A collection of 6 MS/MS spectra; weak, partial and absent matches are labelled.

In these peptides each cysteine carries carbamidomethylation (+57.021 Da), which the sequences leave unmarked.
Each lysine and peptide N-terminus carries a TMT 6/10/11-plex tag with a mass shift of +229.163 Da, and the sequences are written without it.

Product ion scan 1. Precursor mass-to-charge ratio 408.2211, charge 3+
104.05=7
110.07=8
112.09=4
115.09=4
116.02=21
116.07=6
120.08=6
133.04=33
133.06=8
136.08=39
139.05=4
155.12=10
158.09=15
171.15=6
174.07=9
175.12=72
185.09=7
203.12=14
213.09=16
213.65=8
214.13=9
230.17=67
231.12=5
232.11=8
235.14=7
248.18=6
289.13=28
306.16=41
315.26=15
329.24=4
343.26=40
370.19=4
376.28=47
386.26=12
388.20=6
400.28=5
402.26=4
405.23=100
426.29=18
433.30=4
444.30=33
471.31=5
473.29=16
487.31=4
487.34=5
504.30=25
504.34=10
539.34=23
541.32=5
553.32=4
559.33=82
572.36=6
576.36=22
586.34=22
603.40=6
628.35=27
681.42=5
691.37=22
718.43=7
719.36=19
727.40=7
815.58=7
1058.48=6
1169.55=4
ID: LTDCVVMR
Confidence: 0.99
Peaks accounted for: {"y1": 175.12, "y2": 306.16, "y3": 405.23, "y4": 504.30, "b1": 343.26, "b2": 444.30, "b3": 559.33, "b4": 719.36, "y1-NH3": 158.09, "y2-NH3": 289.13, "y3-NH3": 388.20, "b2-H2O": 426.29, "b3-H2O": 541.32, "a1": 315.26, "a4": 691.37, "VM-CO internal": 203.12, "VM internal": 231.12, "Imm-M": 104.05, "Imm-R-NH3": 112.09, "Imm-C(cam)": 133.04, "cleaved tag": 230.17}

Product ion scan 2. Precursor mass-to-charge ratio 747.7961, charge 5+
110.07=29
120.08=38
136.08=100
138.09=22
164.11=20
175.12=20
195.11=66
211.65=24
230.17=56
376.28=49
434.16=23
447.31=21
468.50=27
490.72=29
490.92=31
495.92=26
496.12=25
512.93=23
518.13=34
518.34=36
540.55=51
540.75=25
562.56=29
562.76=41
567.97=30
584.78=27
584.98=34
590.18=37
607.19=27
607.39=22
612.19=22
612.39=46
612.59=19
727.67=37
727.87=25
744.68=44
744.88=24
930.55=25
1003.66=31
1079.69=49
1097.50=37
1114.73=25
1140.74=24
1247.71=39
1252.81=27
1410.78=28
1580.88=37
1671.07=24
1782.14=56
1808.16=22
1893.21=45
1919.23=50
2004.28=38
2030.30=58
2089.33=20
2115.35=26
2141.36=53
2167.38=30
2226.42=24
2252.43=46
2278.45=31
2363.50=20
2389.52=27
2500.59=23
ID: M[Oxidation]KEIAEAYLGYPVTNAVITVPAYFNDSQR
Confidence: 0.60
Peaks accounted for: {"y1": 175.12, "y9": 1097.50, "b7": 1247.71, "b8": 1410.78, "b10": 1580.88, "Imm-F": 120.08, "Imm-Y": 136.08, "cleaved tag": 230.17}

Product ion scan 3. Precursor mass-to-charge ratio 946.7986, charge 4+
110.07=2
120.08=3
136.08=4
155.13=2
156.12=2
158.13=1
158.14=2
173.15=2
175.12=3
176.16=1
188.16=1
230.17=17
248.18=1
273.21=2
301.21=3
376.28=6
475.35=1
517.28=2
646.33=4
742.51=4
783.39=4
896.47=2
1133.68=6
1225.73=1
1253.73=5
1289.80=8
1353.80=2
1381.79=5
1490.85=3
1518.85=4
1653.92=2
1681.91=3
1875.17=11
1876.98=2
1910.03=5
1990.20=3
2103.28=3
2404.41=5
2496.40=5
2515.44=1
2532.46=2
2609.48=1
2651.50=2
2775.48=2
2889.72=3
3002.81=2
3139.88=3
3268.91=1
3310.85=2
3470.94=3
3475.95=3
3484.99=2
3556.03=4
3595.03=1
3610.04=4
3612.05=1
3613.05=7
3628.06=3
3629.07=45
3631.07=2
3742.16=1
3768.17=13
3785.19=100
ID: ASEEHLKQHYIDLKDRPFFPGLVK
Confidence: 0.99
Peaks accounted for: {"y1": 376.28, "y2": 475.35, "y5": 742.51, "y9": 1289.80, "y12": 1875.17, "y13": 1990.20, "y14": 2103.28, "b1": 301.21, "b3": 517.28, "b4": 646.33, "b5": 783.39, "b6": 896.47, "b7": 1253.73, "b8": 1381.79, "b9": 1518.85, "b10": 1681.91, "b12": 1910.03, "b16": 2651.50, "a1": 273.21, "a7": 1225.73, "a8": 1353.80, "a9": 1490.85, "a10": 1653.92, "Imm-H": 110.07, "Imm-F": 120.08, "Imm-Y": 136.08, "cleaved tag": 230.17}

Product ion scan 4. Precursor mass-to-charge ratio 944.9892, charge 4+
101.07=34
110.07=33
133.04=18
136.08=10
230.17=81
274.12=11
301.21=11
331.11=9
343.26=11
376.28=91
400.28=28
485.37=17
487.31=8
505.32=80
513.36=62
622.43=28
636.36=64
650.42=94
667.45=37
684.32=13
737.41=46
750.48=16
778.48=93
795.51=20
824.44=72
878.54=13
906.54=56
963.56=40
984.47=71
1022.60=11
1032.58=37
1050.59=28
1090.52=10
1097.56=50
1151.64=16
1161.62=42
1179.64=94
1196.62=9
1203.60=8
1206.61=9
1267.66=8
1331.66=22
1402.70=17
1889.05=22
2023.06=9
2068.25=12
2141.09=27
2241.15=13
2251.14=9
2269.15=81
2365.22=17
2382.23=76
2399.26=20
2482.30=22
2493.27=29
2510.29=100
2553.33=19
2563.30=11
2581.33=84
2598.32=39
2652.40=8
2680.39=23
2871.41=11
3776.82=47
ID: LGLHQQGSEPSYLDRTEQLQAVLCSTMEK
Confidence: 0.99
Peaks accounted for: {"y1": 376.28, "y2": 505.32, "y3": 636.36, "y4": 737.41, "y5": 824.44, "y6": 984.47, "y7": 1097.56, "y8": 1196.62, "y9": 1267.66, "y15": 2023.06, "y20": 2598.32, "y23": 2871.41, "b1": 343.26, "b2": 400.28, "b3": 513.36, "b4": 650.42, "b5": 778.48, "b6": 906.54, "b7": 963.56, "b8": 1050.59, "b9": 1179.64, "b17": 2141.09, "b18": 2269.15, "b19": 2382.23, "b20": 2510.29, "b21": 2581.33, "b22": 2680.39, "y2-H2O": 487.31, "b8-H2O": 1032.58, "b9-H2O": 1161.62, "b19-NH3": 2365.22, "b20-NH3": 2493.27, "b21-H2O": 2563.30, "a3": 485.37, "a4": 622.43, "a5": 750.48, "a6": 878.54, "a8": 1022.60, "a9": 1151.64, "a18": 2241.15, "a20": 2482.30, "a21": 2553.33, "a22": 2652.40, "LC internal": 274.12, "Imm-Q": 101.07, "Imm-H": 110.07, "Imm-C(cam)": 133.04, "Imm-Y": 136.08, "cleaved tag": 230.17}

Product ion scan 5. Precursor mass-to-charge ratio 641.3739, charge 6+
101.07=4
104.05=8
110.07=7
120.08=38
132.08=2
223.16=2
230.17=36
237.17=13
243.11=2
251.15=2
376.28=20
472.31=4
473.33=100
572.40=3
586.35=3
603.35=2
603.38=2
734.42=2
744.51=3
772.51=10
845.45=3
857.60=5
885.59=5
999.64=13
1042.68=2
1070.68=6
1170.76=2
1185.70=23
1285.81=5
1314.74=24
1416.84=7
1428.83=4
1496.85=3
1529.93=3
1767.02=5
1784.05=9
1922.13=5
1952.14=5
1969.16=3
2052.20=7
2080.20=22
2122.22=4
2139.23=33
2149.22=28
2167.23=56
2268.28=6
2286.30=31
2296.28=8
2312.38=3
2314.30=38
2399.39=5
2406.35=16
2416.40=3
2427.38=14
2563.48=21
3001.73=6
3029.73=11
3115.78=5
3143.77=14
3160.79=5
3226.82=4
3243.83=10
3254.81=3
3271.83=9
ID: KGQLNADEISLRPAQSFLMNKNQVPK
Confidence: 0.99
Peaks accounted for: {"y1": 376.28, "y2": 473.33, "y2^2": 237.17, "y3": 572.40, "y7": 1285.81, "y8": 1416.84, "y9": 1529.93, "y17": 2416.40, "b3": 772.51, "b4": 885.59, "b5": 999.64, "b6": 1070.68, "b7": 1185.70, "b8": 1314.74, "b12": 1784.05, "b14": 1952.14, "b15": 2080.20, "b16": 2167.23, "b17": 2314.30, "b18": 2427.38, "b21": 3029.73, "b22": 3143.77, "b23": 3271.83, "y17-NH3": 2399.39, "b10-H2O": 1496.85, "b12-NH3": 1767.02, "b16-H2O": 2149.22, "b17-H2O": 2296.28, "b23-NH3": 3254.81, "a3": 744.51, "a4": 857.60, "a6": 1042.68, "a15": 2052.20, "a16": 2139.23, "a17": 2286.30, "a21": 3001.73, "a22": 3115.78, "a23": 3243.83, "NQ internal": 243.11, "NK internal": 472.31, "NKN internal": 586.35, "MNK internal": 603.35, "Imm-Q": 101.07, "Imm-M": 104.05, "Imm-F": 120.08, "cleaved tag": 230.17}

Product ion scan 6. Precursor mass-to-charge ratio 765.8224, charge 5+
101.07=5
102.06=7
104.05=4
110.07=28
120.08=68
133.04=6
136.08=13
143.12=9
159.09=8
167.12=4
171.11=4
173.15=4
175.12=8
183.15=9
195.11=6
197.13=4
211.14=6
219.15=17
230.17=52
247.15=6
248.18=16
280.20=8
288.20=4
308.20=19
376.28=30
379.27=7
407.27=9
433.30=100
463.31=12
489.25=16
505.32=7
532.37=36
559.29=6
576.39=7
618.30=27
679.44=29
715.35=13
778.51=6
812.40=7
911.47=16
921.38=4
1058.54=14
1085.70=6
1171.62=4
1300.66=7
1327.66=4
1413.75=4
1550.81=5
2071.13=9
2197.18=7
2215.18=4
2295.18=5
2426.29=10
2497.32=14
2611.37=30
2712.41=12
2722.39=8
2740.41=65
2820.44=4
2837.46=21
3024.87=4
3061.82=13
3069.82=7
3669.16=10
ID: GSDEPPVFLEIHYKGSPNANEPPLVFVGK
Confidence: 0.99
Peaks accounted for: {"y1": 376.28, "y2": 433.30, "y3": 532.37, "y4": 679.44, "y5": 778.51, "y8": 1085.70, "b3": 489.25, "b4": 618.30, "b5": 715.35, "b6": 812.40, "b7": 911.47, "b8": 1058.54, "b9": 1171.62, "b10": 1300.66, "b11": 1413.75, "b12": 1550.81, "b14": 2071.13, "b16": 2215.18, "b18": 2426.29, "b19": 2497.32, "b20": 2611.37, "b21": 2740.41, "b22": 2837.46, "b16-H2O": 2197.18, "b21-H2O": 2722.39, "b22-NH3": 2820.44, "a21": 2712.41, "PP-CO internal": 167.12, "PL-CO internal": 183.15, "PP internal": 195.11, "PV internal": 197.13, "PL internal": 211.14, "VF-CO internal": 219.15, "VF internal": 247.15, "PPL internal": 308.20, "PPLV internal": 407.27, "Imm-E": 102.06, "Imm-H": 110.07, "Imm-F": 120.08, "Imm-Y": 136.08, "cleaved tag": 230.17}

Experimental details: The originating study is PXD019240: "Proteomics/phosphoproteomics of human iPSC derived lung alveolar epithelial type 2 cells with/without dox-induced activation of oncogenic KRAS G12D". The sample material stems from Homo sapiens. Proteins were proteolysed with trypsin. The spectra were recorded on Q Exactive HF-X. Where isotope peaks gave a fragment's charge, it was converted to its singly charged m/z.